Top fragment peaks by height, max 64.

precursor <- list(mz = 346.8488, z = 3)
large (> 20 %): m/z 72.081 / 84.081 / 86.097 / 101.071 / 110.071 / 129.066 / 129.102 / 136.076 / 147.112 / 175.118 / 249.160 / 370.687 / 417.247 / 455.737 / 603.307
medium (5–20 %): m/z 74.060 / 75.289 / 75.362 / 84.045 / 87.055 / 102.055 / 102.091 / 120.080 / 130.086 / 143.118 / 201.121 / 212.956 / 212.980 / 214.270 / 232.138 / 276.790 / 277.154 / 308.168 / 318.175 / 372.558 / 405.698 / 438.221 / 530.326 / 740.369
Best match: GAGLHGELER
Estimated confidence: very high
Mods: none
Calculated monoisotopic mass: 1037.5254 Da
Backbone bonds with an ion: 5 of 9
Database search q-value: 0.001
Source protein: UFM1 specific peptidase 1 (UFSP1, F1MIM7)
Location: 40-49
Measured neutral mass: 1037.525 Da
Matched peaks: 175.118 [y1], 417.247 [y3], 603.307 [y5], 740.369 [y6], 370.687 [y6++], 455.737 [y8++], 129.066 [b2], 101.071 [a2], 84.045 [imm E-H2O], 86.097 [imm L/I], 102.055 [imm E], 110.071 [imm H]

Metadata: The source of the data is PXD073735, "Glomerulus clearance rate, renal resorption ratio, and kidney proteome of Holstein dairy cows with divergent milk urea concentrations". This one is from Bos taurus. Experimental condition: strain: German Holstein; material: kidney cortex and medulla; medium: total mixed ration, 15% crude protein. The proteins were cleaved with trypsin. Data were collected on Q Exactive HF.